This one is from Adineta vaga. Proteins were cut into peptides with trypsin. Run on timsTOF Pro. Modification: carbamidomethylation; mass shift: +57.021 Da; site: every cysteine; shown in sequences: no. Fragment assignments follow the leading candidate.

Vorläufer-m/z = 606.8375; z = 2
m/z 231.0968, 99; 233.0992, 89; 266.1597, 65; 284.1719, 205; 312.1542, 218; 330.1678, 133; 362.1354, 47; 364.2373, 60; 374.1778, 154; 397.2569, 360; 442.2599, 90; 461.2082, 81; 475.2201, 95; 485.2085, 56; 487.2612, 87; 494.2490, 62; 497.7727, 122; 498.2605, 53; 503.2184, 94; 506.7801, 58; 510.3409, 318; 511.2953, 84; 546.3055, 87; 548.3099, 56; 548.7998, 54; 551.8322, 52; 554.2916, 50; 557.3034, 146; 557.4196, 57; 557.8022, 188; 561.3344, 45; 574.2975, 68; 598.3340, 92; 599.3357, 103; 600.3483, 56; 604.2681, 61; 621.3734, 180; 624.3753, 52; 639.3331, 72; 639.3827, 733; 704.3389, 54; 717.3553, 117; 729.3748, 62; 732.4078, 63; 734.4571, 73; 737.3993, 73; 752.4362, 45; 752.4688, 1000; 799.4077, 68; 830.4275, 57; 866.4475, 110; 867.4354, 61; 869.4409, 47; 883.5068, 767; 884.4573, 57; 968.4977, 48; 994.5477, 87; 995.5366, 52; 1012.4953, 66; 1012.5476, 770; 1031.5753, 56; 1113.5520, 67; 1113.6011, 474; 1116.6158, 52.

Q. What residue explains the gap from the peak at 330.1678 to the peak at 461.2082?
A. The difference is 131.0404, which corresponds to methionine (M), residue mass 131.0405.

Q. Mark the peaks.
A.
y2	284.1719
y3	397.2569
y4	510.3409
y5	639.3827
y6	752.4688
y7	883.5068
y7++	442.2599
y8	1012.5476
y8++	506.7801
y9	1113.6011
y9++	557.3034
b3	330.1678
b4	461.2082
b5	574.2975
y2-H2O	266.1597
y5-H2O	621.3734
y6-H2O	734.4571
y8-H2O	994.5477
y8-NH3	995.5366
y8-H2O++	497.7727
y8-NH3++	498.2605
b3-H2O	312.1542
internal TE	231.0968
internal ILH	364.2373
internal EML	374.1778
internal TEML	475.2201
internal MLEI	487.2612
internal EMLE	503.2184
y9++ isotope	557.8022

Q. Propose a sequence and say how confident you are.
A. VTEMLEILHK (99%)

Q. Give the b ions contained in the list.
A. b3, b4 and b5.

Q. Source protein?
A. Signal recognition particle subunit SRP72 (EDS130_LOCUS15014, A0A814H1L2, Adineta ricciae), residues 477 to 486 (not unique: other genes encoding it, 7).

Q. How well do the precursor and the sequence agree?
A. m/z (calc) = 606.8365; error = +1.7 ppm.